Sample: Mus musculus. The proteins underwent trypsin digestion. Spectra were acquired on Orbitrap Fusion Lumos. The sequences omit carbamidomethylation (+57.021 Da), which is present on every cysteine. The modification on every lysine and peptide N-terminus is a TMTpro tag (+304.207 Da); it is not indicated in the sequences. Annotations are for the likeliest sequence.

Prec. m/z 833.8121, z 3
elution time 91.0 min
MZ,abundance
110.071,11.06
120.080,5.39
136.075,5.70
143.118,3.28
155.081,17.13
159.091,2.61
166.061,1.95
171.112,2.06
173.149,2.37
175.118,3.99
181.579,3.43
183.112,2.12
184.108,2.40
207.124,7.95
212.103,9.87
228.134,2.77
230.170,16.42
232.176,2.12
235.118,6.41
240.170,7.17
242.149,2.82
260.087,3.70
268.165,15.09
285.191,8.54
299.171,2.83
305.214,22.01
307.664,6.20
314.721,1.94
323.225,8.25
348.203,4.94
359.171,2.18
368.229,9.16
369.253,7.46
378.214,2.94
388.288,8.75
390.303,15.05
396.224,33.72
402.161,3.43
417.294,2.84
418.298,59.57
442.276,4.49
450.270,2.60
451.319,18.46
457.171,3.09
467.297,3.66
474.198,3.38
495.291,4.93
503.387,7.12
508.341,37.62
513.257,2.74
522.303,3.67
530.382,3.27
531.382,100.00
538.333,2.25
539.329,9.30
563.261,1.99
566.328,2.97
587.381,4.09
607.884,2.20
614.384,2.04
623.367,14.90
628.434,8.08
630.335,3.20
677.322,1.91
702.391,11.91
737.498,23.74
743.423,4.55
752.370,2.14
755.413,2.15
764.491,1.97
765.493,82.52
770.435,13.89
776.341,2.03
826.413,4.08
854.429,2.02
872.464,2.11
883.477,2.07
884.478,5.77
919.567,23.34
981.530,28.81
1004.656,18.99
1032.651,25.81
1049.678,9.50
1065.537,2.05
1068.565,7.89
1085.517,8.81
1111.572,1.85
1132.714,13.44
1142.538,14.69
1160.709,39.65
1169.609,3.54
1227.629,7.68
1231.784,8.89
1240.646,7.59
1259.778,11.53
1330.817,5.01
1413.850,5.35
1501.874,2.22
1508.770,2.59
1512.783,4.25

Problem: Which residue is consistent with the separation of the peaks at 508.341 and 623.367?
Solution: The step is 115.026; aspartate (D) has residue mass 115.027 and matches it.

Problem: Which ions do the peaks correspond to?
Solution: y1 +K 451.319, y2 +G 508.341, y3 +D 623.367, y4 +F 770.435, y5 +N 884.478, y6 +P 981.530, y7 +S 1068.565, y8 +T 1169.609, y9 +A 1240.646, b1 +L 418.298, b2 +L 531.382, b3 +P 628.434, b4 +H 765.493, b6 +PG 919.567, b7 +L 1032.651, b8 +Q 1160.709, b9 +V 1259.778, b10 +A 1330.817, b11-H2O 1413.850, b12-NH3 1501.874, a1 390.303, a2 503.387, a4 737.498, a7 1004.656, a8 1132.714, a9 1231.784, internal-GL-CO 143.118, internal-PG 155.081, internal-GL 171.112, internal-PN-CO 184.108, internal-PH-CO 207.124, internal-PN 212.103, internal-QV 228.134, internal-PH 235.118, internal-LQ 242.149, internal-PGL 268.165, internal-GLQ 299.171, internal-LPH 348.203, internal-PNF 359.171, internal-PGLQ 396.224, internal-PNFD 474.198, internal-PGLQV 495.291, internal-PGLQVA 566.328, internal-PHPGLQ 630.335, Imm-H 110.071, Imm-F 120.080, cleaved tag 305.214

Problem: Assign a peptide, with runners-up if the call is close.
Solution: LLPHPGLQVATSPNFDGK
Match confidence: high
Close rivals: none close

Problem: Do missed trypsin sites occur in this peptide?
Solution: None were missed.

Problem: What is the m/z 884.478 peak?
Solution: The peak at m/z 884.478 belongs to y5, i.e. the last 5 residues (NFDGK), charge 1+.

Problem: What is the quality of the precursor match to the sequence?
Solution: With a calculated m/z of 833.8120, the error comes to +0.1 ppm.

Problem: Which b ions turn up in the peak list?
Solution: b1, b2, b3, b4, b6, b7, b8, b9 and b10.